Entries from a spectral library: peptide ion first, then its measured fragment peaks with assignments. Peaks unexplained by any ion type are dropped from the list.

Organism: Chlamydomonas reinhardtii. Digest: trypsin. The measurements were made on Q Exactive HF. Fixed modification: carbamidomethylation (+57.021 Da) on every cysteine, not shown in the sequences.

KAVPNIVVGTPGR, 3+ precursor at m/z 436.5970
    [175.119] 26 "y1"
    [258.145] 5 "int(VGT)"
    [299.209] 8 "b3"
    [312.167] 9 "y3-NH3"
    [325.187] 8 "int(PNI)"
    [329.192] 10 "y3"
    [469.253] 8 "y5-H2O"
    [487.263] 46 "y5"
    [493.279] 8 "b5-NH3"
    [510.303] 46 "b5"
    [568.322] 13 "y6-H2O"
    [586.330] 100 "y6"
    [623.387] 72 "b6"
Estimated probability: 0.99